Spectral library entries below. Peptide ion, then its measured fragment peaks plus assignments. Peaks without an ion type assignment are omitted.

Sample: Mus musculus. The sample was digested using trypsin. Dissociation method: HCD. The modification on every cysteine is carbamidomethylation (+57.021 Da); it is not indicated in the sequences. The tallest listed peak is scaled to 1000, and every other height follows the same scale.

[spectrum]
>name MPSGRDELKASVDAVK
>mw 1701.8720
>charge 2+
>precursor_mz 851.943
# mass/charge | rel. int. | annotation
104.053 | 284 | immonium M
129.102 | 345 | y1-H2O
130.086 | 163 | y1-NH3
143.118 | 128 | internal AV-CO
147.113 | 508 | y1
171.113 | 162 | internal AV
187.072 | 147 | internal DA
246.181 | 318 | y2
286.139 | 163 | internal VDA
317.218 | 857 | y3
373.172 | 231 | internal ASVD
432.245 | 589 | y4
507.757 | 118 | b9^2
529.256 | 128 | b5
531.316 | 156 | y5
534.270 | 167 | b10-H2O^2
543.275 | 160 | b10^2
577.785 | 127 | b11-H2O^2
586.791 | 147 | b11^2
618.347 | 289 | y6
627.318 | 147 | b12-H2O^2
636.322 | 256 | b12^2
644.282 | 168 | b6
689.382 | 185 | y7
693.838 | 536 | b13^2
720.352 | 259 | b14-H2O^2
720.855 | 313 | b14-H2O^2 iso1
729.356 | 520 | b14^2
769.886 | 191 | b15-H2O^2
773.324 | 299 | b7
778.891 | 668 | b15^2
786.425 | 184 | y15^2
842.938 | 868 | p-H2O^2
843.438 | 1000 | p-NH3^2
886.409 | 445 | b8
1014.504 | 589 | b9
1085.544 | 277 | b10
1172.576 | 153 | b11
1243.658 | 143 | a12
1271.642 | 181 | b12
1386.669 | 542 | b13
1457.713 | 132 | b14
Conf.: 99%

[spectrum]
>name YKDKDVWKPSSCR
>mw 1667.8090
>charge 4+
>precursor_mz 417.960
# mass/charge | rel. int. | annotation
136.076 | 1000 | immonium Y
159.092 | 194 | immonium W
175.119 | 62 | y1
244.129 | 73 | internal KD
258.160 | 25 | internal VW-CO
272.124 | 29 | internal PSS
275.139 | 24 | b2-NH3
286.155 | 30 | internal VW
292.165 | 39 | b2
303.636 | 254 | y5^2
315.181 | 78 | internal WK
325.661 | 43 | b5^2
335.149 | 48 | y2
359.155 | 33 | internal DKD
367.684 | 112 | y6^2
372.224 | 46 | internal KDK
407.192 | 25 | b3
413.705 | 31 | p-NH3^4
413.956 | 25 | p-NH3^4 iso1
422.181 | 98 | y3
458.224 | 30 | internal DKDV
459.890 | 39 | y11^3
460.722 | 56 | y7^2
487.251 | 33 | internal KDKD
491.201 | 26 | y4-H2O
502.588 | 50 | y12^3
502.923 | 51 | y12^3 iso1
509.214 | 206 | y4
567.771 | 54 | y9^2
588.256 | 80 | y5-H2O
606.266 | 979 | y5
632.305 | 30 | b5-H2O
650.314 | 30 | b5
689.334 | 27 | y11^2
734.362 | 76 | y6
920.442 | 24 | y7
Conf.: 99%

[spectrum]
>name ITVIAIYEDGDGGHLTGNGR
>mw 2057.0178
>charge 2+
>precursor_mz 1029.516
# mass/charge | rel. int. | annotation
136.076 | 55 | immonium Y
157.134 | 55 | internal IA-CO
173.128 | 40 | internal TV-CO
175.119 | 55 | y1
185.129 | 127 | internal IA
185.165 | 98 | internal VI-CO
187.144 | 79 | a2
197.128 | 307 | b2-H2O
201.123 | 108 | internal TV
213.160 | 113 | internal VI
215.139 | 210 | b2
232.140 | 78 | y2
284.196 | 158 | internal VIA
293.114 | 43 | internal YE
296.197 | 1000 | b3-H2O
298.213 | 113 | internal IAI
314.207 | 388 | b3
385.244 | 538 | internal TVIA
397.281 | 56 | internal VIAI
399.297 | 126 | a4
403.205 | 245 | y4
427.291 | 174 | b4
470.333 | 111 | a5
480.318 | 467 | b5-H2O
498.328 | 384 | b5
504.253 | 336 | y5
593.404 | 73 | b6-H2O
611.412 | 69 | b6
617.335 | 200 | y6
724.312 | 91 | y14^2
754.397 | 101 | y7
780.851 | 67 | y15^2
811.418 | 76 | y8
816.372 | 58 | y16^2
868.438 | 561 | y9
872.917 | 46 | y17^2
873.416 | 58 | y17^2 iso1
983.466 | 76 | y10
1040.486 | 453 | y11
1155.513 | 268 | y12
1266.544 | 66 | y13-H2O
1284.555 | 297 | y13
1429.606 | 49 | y14-H2O
1447.620 | 551 | y14
1560.701 | 213 | y15
1631.746 | 186 | y16
Conf.: 99%